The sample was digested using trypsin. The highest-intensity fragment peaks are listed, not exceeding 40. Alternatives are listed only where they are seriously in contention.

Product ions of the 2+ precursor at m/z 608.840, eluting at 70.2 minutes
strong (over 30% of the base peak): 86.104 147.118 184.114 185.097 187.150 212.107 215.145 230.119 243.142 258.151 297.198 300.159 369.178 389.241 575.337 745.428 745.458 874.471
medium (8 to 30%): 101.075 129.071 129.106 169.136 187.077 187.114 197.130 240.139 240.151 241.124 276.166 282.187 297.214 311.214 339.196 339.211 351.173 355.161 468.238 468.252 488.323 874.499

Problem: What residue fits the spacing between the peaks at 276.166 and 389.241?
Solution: The distance between the peaks is 113.075, which fits the residue mass of leucine or isoleucine (L/I), 113.084.

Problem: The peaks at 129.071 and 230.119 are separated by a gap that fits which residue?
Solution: The gap comes to 101.048. The residue that fits is threonine (T), residue mass 101.048.

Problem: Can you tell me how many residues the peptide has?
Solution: A total of 12 residues.

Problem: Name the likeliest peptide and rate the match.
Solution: GATIEGLSVLEK
Estimated confidence: almost certain

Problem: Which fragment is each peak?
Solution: 101.075 a2, 129.071 b2, 129.106 y1-H2O, 147.118 y1, 212.107 b3-H2O, 230.119 b3, 258.151 y2-H2O, 276.166 y2, 300.159 internal IEG, 389.241 y3, 488.323 y4, 575.337 y5, 745.458 y7, 874.499 y8

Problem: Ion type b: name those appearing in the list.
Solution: b2 and b3.

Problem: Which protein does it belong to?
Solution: Pyrroline-5-carboxylate reductase (proC, O25773, Helicobacter pylori), residues 226 to 237.